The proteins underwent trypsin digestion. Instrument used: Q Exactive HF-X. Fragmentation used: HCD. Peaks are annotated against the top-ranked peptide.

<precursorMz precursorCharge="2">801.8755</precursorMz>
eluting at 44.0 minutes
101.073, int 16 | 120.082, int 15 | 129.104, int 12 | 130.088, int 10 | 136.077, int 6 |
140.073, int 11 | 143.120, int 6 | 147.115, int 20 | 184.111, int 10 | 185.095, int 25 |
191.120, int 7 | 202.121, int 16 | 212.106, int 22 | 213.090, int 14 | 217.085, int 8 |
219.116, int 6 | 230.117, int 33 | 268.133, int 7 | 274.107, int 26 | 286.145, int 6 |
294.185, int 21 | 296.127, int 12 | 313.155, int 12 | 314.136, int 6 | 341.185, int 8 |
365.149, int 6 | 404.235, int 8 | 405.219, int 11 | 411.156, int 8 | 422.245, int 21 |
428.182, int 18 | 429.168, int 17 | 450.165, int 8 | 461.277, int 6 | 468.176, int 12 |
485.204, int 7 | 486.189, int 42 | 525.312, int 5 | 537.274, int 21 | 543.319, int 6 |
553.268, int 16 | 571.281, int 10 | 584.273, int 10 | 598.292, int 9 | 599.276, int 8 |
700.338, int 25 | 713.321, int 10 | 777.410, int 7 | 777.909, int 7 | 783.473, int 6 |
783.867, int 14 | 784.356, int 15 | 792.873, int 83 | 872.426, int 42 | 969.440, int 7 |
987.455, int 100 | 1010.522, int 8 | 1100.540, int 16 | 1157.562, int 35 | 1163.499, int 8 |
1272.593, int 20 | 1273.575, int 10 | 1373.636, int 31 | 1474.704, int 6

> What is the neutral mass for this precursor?
Mass (neutral) 1601.736 Da, computed as (m/z − 1.00728) × 2.

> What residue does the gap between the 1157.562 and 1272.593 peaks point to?
Delta = 115.031; match: aspartate (D) (residue mass 115.027).

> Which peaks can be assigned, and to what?
147.115 y1 +K; 294.185 y2 +F; 422.245 y3 +Q; 537.274 y4 +D; 700.338 y5 +Y; 872.426 y7 +AT; 987.455 y8 +D; 1100.540 y9 +I; 1157.562 y10 +G; 1272.593 y11 +D; 1373.636 y12 +T; 230.117 b2 +QT; 129.104 y1-H2O; 130.088 y1-NH3; 404.235 y3-H2O; 405.219 y3-NH3; 969.440 y8-H2O; 212.106 b2-H2O; 213.090 b2-NH3; 313.155 b3-H2O; 314.136 b3-NH3; 428.182 b4-H2O; 429.168 b4-NH3; 485.204 b5-H2O; 486.189 b5-NH3; 598.292 b6-H2O; 599.276 b6-NH3; 713.321 b7-H2O; 784.356 b8-H2O; 1163.499 b11-H2O; 101.073 a1; 202.121 a2; 792.873 precursor-H2O++; 217.085 internal-TD; 274.107 internal-TDG; 286.145 internal-DGI; 120.082 F immonium; 136.077 Y immonium

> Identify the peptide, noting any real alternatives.
QTTDGIDATYDQFK 99%

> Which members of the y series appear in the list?
y1, y2, y3, y4, y5, y7, y8, y9, y10, y11 and y12.